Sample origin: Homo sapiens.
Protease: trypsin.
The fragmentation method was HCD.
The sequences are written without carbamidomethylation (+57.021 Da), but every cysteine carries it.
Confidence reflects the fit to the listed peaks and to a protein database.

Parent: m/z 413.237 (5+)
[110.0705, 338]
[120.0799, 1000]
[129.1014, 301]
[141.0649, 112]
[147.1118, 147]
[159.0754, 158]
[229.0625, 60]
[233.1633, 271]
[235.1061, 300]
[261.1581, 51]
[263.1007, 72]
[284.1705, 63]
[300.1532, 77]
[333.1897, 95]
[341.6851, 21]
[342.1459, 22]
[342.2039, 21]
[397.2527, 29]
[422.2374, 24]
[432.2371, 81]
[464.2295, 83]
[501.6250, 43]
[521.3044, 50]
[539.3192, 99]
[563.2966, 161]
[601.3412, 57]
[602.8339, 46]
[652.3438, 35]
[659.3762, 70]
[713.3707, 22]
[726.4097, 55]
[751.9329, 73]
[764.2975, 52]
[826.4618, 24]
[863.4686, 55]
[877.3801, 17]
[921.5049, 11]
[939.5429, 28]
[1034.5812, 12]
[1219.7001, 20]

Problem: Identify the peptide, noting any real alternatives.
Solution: FIGELGKLDLIHESILHK
Match probability: 0.99

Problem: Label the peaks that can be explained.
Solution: 110.0705 Imm-H, 120.0799 Imm-F, 129.1014 y1-H2O, 147.1118 y1, 233.1633 a2, 261.1581 b2, 284.1705 y2, 300.1532 int. IGE, 397.2527 y3, 432.2371 y7++, 501.6250 y13+++, 539.3192 y14+++, 601.3412 y16+++, 602.8339 y10++, 659.3762 y11++, 726.4097 y6, 751.9329 y13++, 863.4686 y7

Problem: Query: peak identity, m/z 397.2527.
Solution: Ion: y3. m/z: 397.2527. Corresponds to the last 3 residues (LHK), charge 1+.

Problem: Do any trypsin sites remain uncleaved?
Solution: The number of missed sites is 1: after K7.

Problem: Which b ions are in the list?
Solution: b2.

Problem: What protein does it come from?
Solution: Eukaryotic translation initiation factor 4 gamma 2 (EIF4G2, P78344), residues 213 to 230.